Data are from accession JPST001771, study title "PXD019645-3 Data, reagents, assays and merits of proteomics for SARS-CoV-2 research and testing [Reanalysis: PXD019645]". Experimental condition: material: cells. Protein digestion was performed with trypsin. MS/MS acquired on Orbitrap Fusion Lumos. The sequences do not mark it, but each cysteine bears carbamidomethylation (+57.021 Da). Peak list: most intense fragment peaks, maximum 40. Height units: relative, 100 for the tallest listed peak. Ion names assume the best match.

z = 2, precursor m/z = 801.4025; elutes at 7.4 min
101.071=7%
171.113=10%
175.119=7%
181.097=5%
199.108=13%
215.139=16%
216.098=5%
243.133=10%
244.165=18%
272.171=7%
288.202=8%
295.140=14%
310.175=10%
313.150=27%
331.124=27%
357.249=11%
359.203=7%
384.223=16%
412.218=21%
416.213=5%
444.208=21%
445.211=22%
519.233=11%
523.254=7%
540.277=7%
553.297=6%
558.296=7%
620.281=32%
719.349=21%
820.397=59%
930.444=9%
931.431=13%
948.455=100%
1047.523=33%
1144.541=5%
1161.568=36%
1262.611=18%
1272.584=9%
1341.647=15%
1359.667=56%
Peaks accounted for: 175.12: y1 +R | 272.17: y2 +P | 359.20: y3 +S | 519.23: y4 +C | 620.28: y5 +T | 719.35: y6 +V | 820.40: y7 +T | 948.46: y8 +Q | 1047.52: y9 +V | 1161.57: y10 +N | 1262.61: y11 +T | 1359.67: y12 +P | 243.13: b2 +LE | 930.44: y8-H2O | 931.43: y8-NH3 | 1144.54: y10-NH3 | 1341.65: y12-H2O | 215.14: a2 | 171.11: internal PT-CO | 181.10: internal PT-H2O | 199.11: internal PT | 216.10: internal TN | 295.14: internal PTN-H2O | 313.15: internal PTN | 412.22: internal PTNV | 540.28: internal PTNVQ | 101.07: Q immonium
Assignment: LEPTNVQTVTCSPR
Probability correct: 99%
Modifications: only the fixed ones; Elemental formula: C66H112N20O24S; Calculated monoisotopic mass: 1600.7879 Da; Precursor mass error: +1.6 ppm; Matched intensity: 77%; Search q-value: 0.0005; Residues the ladder does not order: L1-E2